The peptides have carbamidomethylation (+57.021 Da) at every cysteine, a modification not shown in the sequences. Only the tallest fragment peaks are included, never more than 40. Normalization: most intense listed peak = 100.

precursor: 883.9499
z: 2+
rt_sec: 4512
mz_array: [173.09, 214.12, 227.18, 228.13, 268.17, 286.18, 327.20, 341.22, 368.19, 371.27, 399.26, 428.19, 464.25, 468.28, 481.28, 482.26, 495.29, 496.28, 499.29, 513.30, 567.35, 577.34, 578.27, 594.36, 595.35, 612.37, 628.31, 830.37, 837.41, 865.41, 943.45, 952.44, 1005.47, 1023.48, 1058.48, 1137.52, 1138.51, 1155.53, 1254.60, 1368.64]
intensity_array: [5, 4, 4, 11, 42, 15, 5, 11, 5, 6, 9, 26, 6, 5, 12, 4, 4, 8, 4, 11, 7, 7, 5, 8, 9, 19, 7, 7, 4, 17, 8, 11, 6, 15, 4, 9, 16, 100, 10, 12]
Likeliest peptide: ATLLNVPDLSDSIHSAN, very strong
Formula: C75H123N21O28; Calculated mass: 1765.8846 Da; Mass error: +0.3 ppm; Intensity explained: 79%; Backbone bonds with an ion: 10 of 16; Species: Homo sapiens; Precursor neutral mass: 1765.885 Da
Peak assignments:
428.19 y4
628.31 y6
830.37 y8
943.45 y9
1058.48 y10
1155.53 y11
578.27 y11^2
1254.60 y12
1368.64 y13
173.09 b2
286.18 b3
399.26 b4
513.30 b5
612.37 b6
1137.52 y11-18
1138.51 y11-17
268.17 b3-18
495.29 b5-18
496.28 b5-17
594.36 b6-18
595.35 b6-17
371.27 a4
214.12 internal NV
227.18 internal LL
228.13 internal LN
327.20 internal LNV
341.22 internal LLN

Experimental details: This sample is of Homo sapiens origin. Recorded for this sample: material: bladder tissue; method: LC-MS/MS, Q Exactive HF. These are HCD spectra.